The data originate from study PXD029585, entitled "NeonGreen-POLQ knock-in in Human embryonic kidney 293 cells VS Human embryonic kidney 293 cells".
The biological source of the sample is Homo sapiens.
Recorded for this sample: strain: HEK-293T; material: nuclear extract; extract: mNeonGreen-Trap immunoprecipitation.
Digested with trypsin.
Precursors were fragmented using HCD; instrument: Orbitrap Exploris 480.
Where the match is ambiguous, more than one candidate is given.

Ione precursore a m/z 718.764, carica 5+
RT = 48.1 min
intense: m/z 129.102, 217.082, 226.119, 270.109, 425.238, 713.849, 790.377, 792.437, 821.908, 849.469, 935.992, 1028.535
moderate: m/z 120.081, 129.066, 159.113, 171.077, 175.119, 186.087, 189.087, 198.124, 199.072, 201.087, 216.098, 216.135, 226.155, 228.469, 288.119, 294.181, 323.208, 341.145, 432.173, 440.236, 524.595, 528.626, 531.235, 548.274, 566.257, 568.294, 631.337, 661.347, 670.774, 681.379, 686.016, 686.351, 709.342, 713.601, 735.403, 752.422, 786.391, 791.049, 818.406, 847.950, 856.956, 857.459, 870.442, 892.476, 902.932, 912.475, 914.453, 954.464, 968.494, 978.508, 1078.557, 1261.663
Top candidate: TDTNVSKPSFAAESVGQSAEPPKPSVEPALQQHR - 90%
Modifications: none; Explained intensity: 54%; Backbone bonds with an ion: 15 of 33; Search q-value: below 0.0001; Source protein: BCL-6 corepressor (BCOR, Q6W2J9); Position in protein: 817-850; Taxon: Homo sapiens; Order not fixed by the main ion series: T1-D2, T3-N4, V5-V15, G16-Q17, P21-K23, P24-V26, Q32-H33
Labelled peaks:
- 792.437: y14^2+
- 849.469: y7
- 935.992: y17^2+
- 217.082: b2
- 425.238: y7^2+
- 270.109: int. AES-18
- 1028.535: y19^2+
- 1261.663: y11
- 323.208: int. PPK
- 892.476: y16^2+
- 189.087: a2
- 216.098: int. TN
- 568.294: y4
- 847.950: y15-18^2+
- 186.087: int. GQ
- 681.379: y5
- 198.124: int. SK-18
- 175.119: y1
- 120.081: imm(F)
- 528.626: y14^3+
- 226.155: int. KP
- 201.087: int. AE
- 631.337: y11^2+
- 857.459: y15^2+ M+1
- 216.135: int. SK
- 978.508: y8
- 432.173: b4
- 288.119: int. AES
- 752.422: y6
- 914.453: b27^3+
- 440.236: y3
- 856.956: y15^2+
- 199.072: b2-18